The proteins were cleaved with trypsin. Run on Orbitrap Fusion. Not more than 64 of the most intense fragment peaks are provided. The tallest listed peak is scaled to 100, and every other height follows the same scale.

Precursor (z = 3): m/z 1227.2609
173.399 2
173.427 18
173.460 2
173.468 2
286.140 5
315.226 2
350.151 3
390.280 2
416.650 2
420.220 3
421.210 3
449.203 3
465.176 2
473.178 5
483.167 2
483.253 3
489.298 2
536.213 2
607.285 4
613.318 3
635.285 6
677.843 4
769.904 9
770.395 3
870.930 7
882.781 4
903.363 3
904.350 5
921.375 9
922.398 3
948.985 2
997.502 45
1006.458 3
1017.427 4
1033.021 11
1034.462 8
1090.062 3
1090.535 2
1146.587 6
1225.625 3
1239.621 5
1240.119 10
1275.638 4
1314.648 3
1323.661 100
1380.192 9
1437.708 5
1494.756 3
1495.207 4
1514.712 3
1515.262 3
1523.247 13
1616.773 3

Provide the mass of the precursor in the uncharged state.
3678.761 Da. Working: subtract the proton mass 1.00728 from the m/z, then multiply by 3.

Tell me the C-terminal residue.
Arginine [R].

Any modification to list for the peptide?
No.

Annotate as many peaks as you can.
ion	m/z
y4+	420.220
y10+	1225.625
y10++	613.318
y11++	677.843
y13++	769.904
y15++	870.930
y17++	948.985
y18++	997.502
y19++	1033.021
y21++	1146.587
y23++	1239.621
y25++	1323.661
y26++	1380.192
y27++	1437.708
y28++	1494.756
y29++	1523.247
b3+	286.140
b4+	449.203
b5+	635.285
b8+	921.375
b9+	1034.462
y25-H2O++	1314.648
y29-NH3++	1514.712
b8-H2O+	903.363
b8-NH3+	904.350
b9-NH3+	1017.427
a4+	421.210
a5+	607.285
a9+	1006.458
int YW	350.151
int DYW	465.176
int WGND	473.178
int ADYW	536.213
y23++ M+1	1240.119

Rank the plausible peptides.
VADYWGNDIPAGENLAPGVSDAIEFRPYIEASSR
Estimated confidence: very high, 99%

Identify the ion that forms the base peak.
m/z 1323.661 corresponds to y25++, i.e. the last 25 residues (PAGENLAPGVSDAIEFRPYIEASSR), charge 2+.

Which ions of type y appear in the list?
y4, y10, y11, y13, y15, y17, y18, y19, y21, y23, y25, y26, y27, y28 and y29.

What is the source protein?
ABC transporter, substrate-binding protein, family 5 (CLOSTASPAR_00501, C0CU52, [Clostridium] asparagiforme), residues 184 to 217.

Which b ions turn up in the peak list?
b3, b4, b5, b8 and b9.